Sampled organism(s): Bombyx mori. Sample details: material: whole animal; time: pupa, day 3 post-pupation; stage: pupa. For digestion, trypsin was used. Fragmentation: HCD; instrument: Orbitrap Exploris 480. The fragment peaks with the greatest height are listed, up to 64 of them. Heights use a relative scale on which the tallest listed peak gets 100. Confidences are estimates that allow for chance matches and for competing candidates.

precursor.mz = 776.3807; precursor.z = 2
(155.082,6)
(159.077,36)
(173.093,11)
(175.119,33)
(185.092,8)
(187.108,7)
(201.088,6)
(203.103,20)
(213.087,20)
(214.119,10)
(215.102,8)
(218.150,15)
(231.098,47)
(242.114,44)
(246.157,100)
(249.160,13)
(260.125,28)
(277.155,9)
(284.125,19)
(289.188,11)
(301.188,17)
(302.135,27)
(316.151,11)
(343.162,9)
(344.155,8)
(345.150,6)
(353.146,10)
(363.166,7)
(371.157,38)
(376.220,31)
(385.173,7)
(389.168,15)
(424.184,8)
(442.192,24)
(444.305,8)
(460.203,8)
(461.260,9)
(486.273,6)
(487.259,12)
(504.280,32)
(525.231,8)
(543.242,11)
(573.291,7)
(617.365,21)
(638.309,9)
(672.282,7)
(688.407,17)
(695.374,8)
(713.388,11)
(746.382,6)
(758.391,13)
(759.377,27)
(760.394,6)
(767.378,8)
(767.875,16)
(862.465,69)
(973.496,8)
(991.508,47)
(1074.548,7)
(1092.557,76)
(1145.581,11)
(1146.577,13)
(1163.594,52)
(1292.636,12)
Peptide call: YIYAHDETDRLR
How sure: probable
Modified residues: none; Chemical formula: C68H102N20O22; Theoretical neutral mass: 1550.7478 Da; Precursor error: -0.6 ppm; Matched intensity: 8%; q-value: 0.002; Residues whose order the peaks leave open: Y1-I2, Y3-D9, R10-L11
Fragment matches: 175.119 is y1 | 444.305 is y3 | 638.309 is y10 2+ | 277.155 is b2 | 249.160 is a2 | 767.378 is precursor-H2O 2+ | 767.875 is precursor-NH3 2+